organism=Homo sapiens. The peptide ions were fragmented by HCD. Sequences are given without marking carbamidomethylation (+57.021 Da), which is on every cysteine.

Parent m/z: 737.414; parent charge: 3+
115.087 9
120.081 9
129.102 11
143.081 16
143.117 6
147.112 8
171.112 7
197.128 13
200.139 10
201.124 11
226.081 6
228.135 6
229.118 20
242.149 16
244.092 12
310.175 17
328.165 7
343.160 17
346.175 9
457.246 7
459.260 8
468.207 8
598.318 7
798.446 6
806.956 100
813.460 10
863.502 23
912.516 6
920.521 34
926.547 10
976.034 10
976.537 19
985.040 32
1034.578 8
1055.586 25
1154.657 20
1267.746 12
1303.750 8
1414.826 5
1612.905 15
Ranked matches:
1. AAVENLPTFLVELSRVLANPG: 90%
PTMs: none | Explained intensity: 88% | Backbone bonds with an ion: 11 of 20 | Order not shown by the fragments: P7-T8, S14-G21
What each peak is:
813.46 → y8
926.55 → y9 +L
1055.59 → y10 +E
1154.66 → y11 +V
1267.75 → y12 +L
1414.83 → y13 +F
1612.91 → y15 +PT
806.96 → y15^2
863.50 → y16^2 +L
920.52 → y17^2 +N
985.04 → y18^2 +E
1034.58 → y19^2 +V
143.08 → b2 +AA
242.15 → b3 +V
598.32 → b6 +ENL
798.45 → y15-NH3^2
976.03 → y18-H2O^2
976.54 → y18-NH3^2
468.21 → b5-NH3
115.09 → a2
143.12 → AV-CO internal
171.11 → AV internal
200.14 → NL-CO internal
201.12 → LS internal
226.08 → EN-H2O internal
228.14 → NL internal
229.12 → VE internal
244.09 → EN internal
328.17 → PTF-H2O internal
343.16 → VEN internal
346.18 → PTF internal
459.26 → LPTF internal
120.08 → Imm-F